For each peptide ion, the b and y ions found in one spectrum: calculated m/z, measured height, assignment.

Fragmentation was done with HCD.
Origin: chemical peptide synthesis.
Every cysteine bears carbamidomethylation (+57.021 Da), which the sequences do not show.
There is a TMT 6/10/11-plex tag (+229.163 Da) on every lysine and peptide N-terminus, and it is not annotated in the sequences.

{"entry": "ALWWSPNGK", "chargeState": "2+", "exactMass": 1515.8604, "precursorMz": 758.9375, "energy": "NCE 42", "peak_list": {"301.207": [100, "b(1)"], "376.276": [17, "y(1)"], "414.291": [89, "b(2)"], "433.297": [21, "y(2)"], "547.340": [10, "y(3)"], "600.371": [45, "b(3)"], "644.393": [65, "y(4)"], "731.425": [39, "y(5)"], "786.450": [12, "b(4)"], "873.482": [9, "b(5)"], "917.504": [12, "y(6)"], "1103.583": [4, "y(7)"], "1216.668": [2, "y(8)"]}}

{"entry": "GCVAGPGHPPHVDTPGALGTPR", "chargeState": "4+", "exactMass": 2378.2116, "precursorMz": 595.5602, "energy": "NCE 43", "peak_list": {"175.119": [22, "y(1)"], "272.172": [26, "y(2)"], "287.192": [14, "b(1)"], "373.219": [5, "y(3)"], "384.722": [9, "y(8)++"], "430.241": [55, "y(4)"], "432.887": [2, "b(11)+++"], "447.222": [100, "b(2)"], "483.245": [32, "b(8)++"], "504.252": [4, "b(13)+++"], "531.771": [9, "b(9)++"], "543.325": [31, "y(5)"], "546.291": [99, "b(3)"], "610.823": [5, "y(12)++"], "614.362": [19, "y(6)"], "617.328": [50, "b(4)"], "648.827": [14, "b(11)++"], "659.349": [2, "y(13)++"], "671.383": [66, "y(7)"], "674.349": [73, "b(5)"], "698.361": [3, "b(12)++"], "707.875": [5, "y(14)++"], "755.875": [8, "b(13)++"], "768.436": [49, "y(8)"], "771.402": [5, "b(6)"], "828.424": [42, "b(7)"], "869.484": [18, "y(9)"], "883.436": [2, "b(16)++"], "965.482": [30, "b(8)"], "984.511": [12, "y(10)"], "1083.579": [7, "y(11)"], "1220.638": [3, "y(12)"], "1317.691": [3, "y(13)"], "1414.744": [2, "y(14)"]}}

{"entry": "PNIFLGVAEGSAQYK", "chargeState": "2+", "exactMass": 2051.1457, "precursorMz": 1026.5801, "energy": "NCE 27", "peak_list": {"376.276": [73, "y(1)"], "441.266": [34, "b(2)"], "539.339": [43, "y(2)"], "554.350": [85, "b(3)"], "667.398": [24, "y(3)"], "701.418": [78, "b(4)"], "738.435": [21, "y(4)"], "814.502": [100, "b(5)"], "825.467": [15, "y(5)"], "871.524": [36, "b(6)"], "882.488": [65, "y(6)"], "970.592": [78, "b(7)"], "1011.531": [35, "y(7)"], "1041.629": [36, "b(8)"], "1082.568": [60, "y(8)"], "1170.672": [34, "b(9)"], "1181.636": [13, "y(9)"], "1227.693": [5, "b(10)"], "1238.658": [61, "y(10)"], "1314.725": [8, "b(11)"], "1351.742": [28, "y(11)"], "1385.763": [8, "b(12)"], "1498.810": [25, "y(12)"], "1513.821": [12, "b(13)"], "1611.894": [6, "y(13)"]}}

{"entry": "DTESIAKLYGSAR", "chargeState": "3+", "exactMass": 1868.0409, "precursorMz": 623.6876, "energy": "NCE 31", "peak_list": {"175.119": [86, "y(1)"], "246.156": [5, "y(2)"], "345.197": [48, "b(1)"], "390.210": [14, "y(4)"], "446.245": [10, "b(2)"], "512.311": [10, "y(7)++"], "547.830": [19, "y(8)++"], "553.273": [19, "y(5)"], "575.287": [29, "b(3)"], "602.353": [100, "b(7)++"], "604.372": [10, "y(9)++"], "647.888": [48, "y(10)++"], "658.895": [76, "b(8)++"], "662.319": [24, "b(4)"], "666.357": [14, "y(6)"], "712.409": [19, "y(11)++"], "740.427": [52, "b(9)++"], "762.933": [71, "y(12)++"], "768.937": [24, "b(10)++"], "775.404": [14, "b(5)"], "812.453": [52, "b(11)++"], "847.972": [76, "b(12)++"], "1023.615": [5, "y(7)"], "1094.652": [5, "y(8)"]}}

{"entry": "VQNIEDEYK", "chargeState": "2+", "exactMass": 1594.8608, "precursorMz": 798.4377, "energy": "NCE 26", "peak_list": {"329.239": [83, "b(1)"], "376.276": [45, "y(1)"], "457.297": [43, "b(2)"], "539.339": [55, "y(2)"], "571.340": [40, "b(3)"], "668.382": [100, "y(3)"], "684.424": [34, "b(4)"], "783.409": [36, "y(4)"], "813.467": [32, "b(5)"], "912.451": [50, "y(5)"], "928.494": [98, "b(6)"], "1025.535": [22, "y(6)"], "1057.536": [42, "b(7)"], "1139.578": [33, "y(7)"], "1220.600": [21, "b(8)"], "1267.637": [51, "y(8)"]}}

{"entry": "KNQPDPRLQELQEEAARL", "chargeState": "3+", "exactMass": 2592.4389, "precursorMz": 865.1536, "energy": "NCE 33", "peak_list": {"430.277": [2, "y(4)"], "521.308": [3, "b(5)++"], "559.320": [2, "y(5)"], "587.428": [3, "b(1)"], "701.471": [1, "b(2)"], "776.926": [100, "y(13)++"], "829.530": [3, "b(3)"], "929.505": [1, "y(8)"], "1041.609": [35, "b(5)"]}}

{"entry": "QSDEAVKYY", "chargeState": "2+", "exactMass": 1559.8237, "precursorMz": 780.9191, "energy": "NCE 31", "peak_list": {"358.229": [41, "b(1)"], "445.261": [13, "b(2)"], "560.288": [79, "b(3)"], "608.851": [100, "b(7)++"], "689.330": [32, "b(4)"], "690.382": [77, "b(8)++"], "702.402": [46, "y(3)"], "760.367": [43, "b(5)"], "801.471": [20, "y(4)"], "859.436": [49, "b(6)"], "872.508": [25, "y(5)"], "1001.551": [49, "y(6)"], "1116.578": [11, "y(7)"], "1203.609": [40, "y(8)"]}}

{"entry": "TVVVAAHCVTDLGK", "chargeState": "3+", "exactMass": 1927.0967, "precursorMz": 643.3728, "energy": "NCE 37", "peak_list": {"331.218": [4, "b(1)"], "376.276": [60, "y(1)"], "430.286": [12, "b(2)"], "433.297": [41, "y(2)"], "454.282": [37, "b(7)++"], "511.281": [3, "y(7)++"], "529.355": [19, "b(3)"], "534.297": [38, "b(8)++"], "546.381": [36, "y(3)"], "579.811": [11, "y(8)++"], "583.831": [9, "b(9)++"], "628.423": [27, "b(4)"], "634.355": [5, "b(10)++"], "661.408": [28, "y(4)"], "691.869": [19, "b(11)++"], "699.460": [52, "b(5)"], "748.411": [3, "b(12)++"], "762.456": [72, "y(5)"], "770.497": [100, "b(6)"], "861.524": [35, "y(6)"], "907.556": [9, "b(7)"], "1021.555": [29, "y(7)"], "1158.614": [4, "y(8)"]}}

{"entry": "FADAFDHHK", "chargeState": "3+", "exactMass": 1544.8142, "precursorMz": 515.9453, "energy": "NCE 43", "peak_list": {"257.171": [45, "y(2)++"], "325.700": [11, "y(3)++"], "376.276": [100, "y(1)"], "377.239": [17, "b(1)"], "448.276": [14, "b(2)"], "492.267": [2, "y(6)++"], "513.335": [64, "y(2)"], "517.251": [1, "b(7)++"], "563.303": [84, "b(3)"], "634.340": [31, "b(4)"], "650.394": [5, "y(3)"], "781.408": [9, "b(5)"], "896.435": [41, "b(6)"], "1033.494": [2, "b(7)"]}}

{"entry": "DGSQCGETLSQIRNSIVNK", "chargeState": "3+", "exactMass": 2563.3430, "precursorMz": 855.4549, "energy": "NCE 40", "peak_list": {"345.197": [80, "b(1)"], "376.276": [100, "y(1)"], "402.219": [16, "b(2)"], "489.251": [31, "b(3)"], "490.319": [56, "y(2)"], "530.327": [5, "y(7)++"], "586.869": [4, "y(8)++"], "589.387": [46, "y(3)"], "617.309": [39, "b(4)"], "702.471": [12, "y(4)"], "777.340": [19, "b(5)"], "789.503": [19, "y(5)"], "801.480": [17, "y(12)++"], "831.409": [10, "b(13)++"], "834.361": [22, "b(6)"], "888.431": [7, "b(14)++"], "894.512": [6, "y(14)++"], "903.546": [24, "y(6)"], "931.947": [7, "b(15)++"], "963.404": [42, "b(7)"], "974.528": [8, "y(15)++"], "988.489": [7, "b(16)++"], "1064.452": [35, "b(8)"], "1082.073": [7, "y(17)++"], "1110.584": [16, "y(18)++"], "1177.536": [15, "b(9)"], "1264.568": [12, "b(10)"], "1392.626": [6, "b(11)"]}}